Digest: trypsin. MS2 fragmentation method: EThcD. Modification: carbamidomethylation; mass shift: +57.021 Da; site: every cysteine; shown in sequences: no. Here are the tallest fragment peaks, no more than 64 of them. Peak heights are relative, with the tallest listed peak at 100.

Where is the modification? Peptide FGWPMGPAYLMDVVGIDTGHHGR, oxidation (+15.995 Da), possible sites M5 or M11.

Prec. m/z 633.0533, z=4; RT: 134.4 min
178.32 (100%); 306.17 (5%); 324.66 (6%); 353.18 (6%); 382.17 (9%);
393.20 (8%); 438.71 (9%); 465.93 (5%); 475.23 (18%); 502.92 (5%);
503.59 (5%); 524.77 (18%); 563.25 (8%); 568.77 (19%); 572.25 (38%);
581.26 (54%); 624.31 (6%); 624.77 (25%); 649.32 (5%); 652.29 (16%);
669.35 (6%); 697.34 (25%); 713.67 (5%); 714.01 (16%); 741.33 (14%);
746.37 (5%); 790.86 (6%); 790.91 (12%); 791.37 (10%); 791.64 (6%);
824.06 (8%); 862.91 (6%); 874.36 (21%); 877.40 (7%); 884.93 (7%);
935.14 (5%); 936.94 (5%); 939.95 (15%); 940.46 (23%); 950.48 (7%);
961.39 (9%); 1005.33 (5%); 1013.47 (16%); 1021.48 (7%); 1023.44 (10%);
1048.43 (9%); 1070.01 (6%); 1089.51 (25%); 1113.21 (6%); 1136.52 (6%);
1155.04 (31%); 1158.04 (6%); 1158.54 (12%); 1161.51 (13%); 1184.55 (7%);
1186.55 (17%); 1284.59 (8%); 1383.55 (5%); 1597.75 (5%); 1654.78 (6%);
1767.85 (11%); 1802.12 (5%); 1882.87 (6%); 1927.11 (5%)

Checked against c5 at 652.29, z18++ at 939.95 and b9 at 1023.44: M5 fits, no fit for M11. The modification resides on M5; written in full, FGWPM[Oxidation]GPAYLMDVVGIDTGHHGR.

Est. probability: 99%
Assigned peaks:
z6++	324.66
z3	353.18
z7++	382.17
z8++	438.71
y9++	475.23
y14+++	502.92
y10++	524.77
z6+H	649.32
c5	652.29
y13++	697.34
y20+++	713.67
c22+++	791.37
z16++	862.91
c8	877.40
z18++	939.95
z18++ iso1	940.46
z19++	1013.47
y19++	1021.48
b9	1023.44
y20++	1070.01
c20++	1089.51
b10	1136.52
z21++	1155.04
c21++	1158.04
c21++ iso1	1158.54
c22++	1186.55
c11	1284.59
c14	1597.75
c15	1654.78
c16	1767.85
c17	1882.87